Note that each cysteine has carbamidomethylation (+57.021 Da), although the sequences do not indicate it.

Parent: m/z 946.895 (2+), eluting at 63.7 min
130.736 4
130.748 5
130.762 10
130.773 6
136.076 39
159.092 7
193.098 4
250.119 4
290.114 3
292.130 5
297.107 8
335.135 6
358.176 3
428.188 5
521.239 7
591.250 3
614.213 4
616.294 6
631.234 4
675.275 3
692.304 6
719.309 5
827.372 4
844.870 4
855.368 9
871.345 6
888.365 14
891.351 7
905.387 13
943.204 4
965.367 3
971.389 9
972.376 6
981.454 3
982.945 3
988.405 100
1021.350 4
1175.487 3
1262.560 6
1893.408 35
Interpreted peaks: [(297.107, "y2"), (631.234, "y5"), (891.351, "y7"), (988.405, "y8"), (292.130, "b2"), (591.250, "b5"), (719.309, "b6"), (905.387, "b7"), (1262.560, "b10"), (614.213, "y5-NH3"), (888.365, "b7-NH3"), (335.135, "internal YGN"), (358.176, "internal PPY"), (428.188, "internal QNQG"), (521.239, "internal PPYY"), (692.304, "internal PPYYGN"), (136.076, "imm Y"), (159.092, "imm W")]
Top candidate: YQNQGQWPPYYGNYD - confident, 99%
PTMs: none
Intensity explained: 63%
Source protein: Heterogeneous nuclear ribonucleoprotein U-like protein 1 (HNRNPUL1, Q9BUJ2)
Precursor neutral mass: 1891.775 Da

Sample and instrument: Sampled organism(s): Homo sapiens. Sample details: strain: Fibro-iPSC; material: cells; treatment: untreated; extract: MHC class I immunoprecipitation (W6/32). No protease was added before measurement. The mass spectrometer was Q Exactive HF.